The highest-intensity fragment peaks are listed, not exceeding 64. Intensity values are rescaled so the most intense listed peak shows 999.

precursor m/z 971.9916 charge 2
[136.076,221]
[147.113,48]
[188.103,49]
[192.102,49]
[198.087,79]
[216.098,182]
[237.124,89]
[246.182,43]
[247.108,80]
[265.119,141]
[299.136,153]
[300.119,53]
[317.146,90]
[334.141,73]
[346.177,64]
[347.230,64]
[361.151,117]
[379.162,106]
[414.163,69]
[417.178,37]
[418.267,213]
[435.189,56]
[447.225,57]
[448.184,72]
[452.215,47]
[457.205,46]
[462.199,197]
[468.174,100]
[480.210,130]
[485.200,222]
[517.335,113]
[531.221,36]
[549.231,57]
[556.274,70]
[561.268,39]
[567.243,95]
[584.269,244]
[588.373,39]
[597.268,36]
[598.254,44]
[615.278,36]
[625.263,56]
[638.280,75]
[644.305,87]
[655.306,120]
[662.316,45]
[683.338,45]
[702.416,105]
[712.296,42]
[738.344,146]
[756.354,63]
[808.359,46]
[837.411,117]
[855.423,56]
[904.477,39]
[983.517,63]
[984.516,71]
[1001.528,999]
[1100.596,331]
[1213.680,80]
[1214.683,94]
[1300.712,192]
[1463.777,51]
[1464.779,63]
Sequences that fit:
- YTNTYSIVPSDNAVATVK (99%)
Mods: none
Formula: C86H135N21O30
Calculated monoisotopic mass: 1941.9684 Da
Share of listed intensity explained: 74%
Cleavages seen: 15 of 17
Measured neutral mass: 1941.969 Da
Residues the ladder does not order: Y1-T2, S10-D11
Peak identities:
ion	m/z
y1+	147.11
y2+	246.18
y3+	347.23
y4+	418.27
y5+	517.34
y6+	588.37
y7+	702.42
y9+	904.48
y10+	1001.53
y11+	1100.60
y12+	1213.68
y13+	1300.71
y14+	1463.78
b2+	265.12
b3+	379.16
b4+	480.21
y10-H2O+	983.52
b2-H2O+	247.11
b3-H2O+	361.15
b4-H2O+	462.20
b5-H2O+	625.26
b6-H2O+	712.30
a2+	237.12
a4+	452.22
int. TN-CO	188.10
int. TN-H2O	198.09
int. TN	216.10
int. TNT-H2O	299.14
int. PSD	300.12
int. TNT	317.15
int. PSDN	414.16
int. PSDNA	485.20
int. PSDNAV	584.27
imm. Y	136.08
y10-H2O+ isotope	984.52
y12+ isotope	1214.68
y14+ isotope	1464.78

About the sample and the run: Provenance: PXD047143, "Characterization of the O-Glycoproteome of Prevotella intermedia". Organism of origin: Prevotella intermedia ATCC 25611 = DSM 20706. Recorded for this sample: strain: ATCC 25611. Proteolytic enzyme: trypsin. Measurements were performed with Orbitrap Fusion Lumos as the instrument.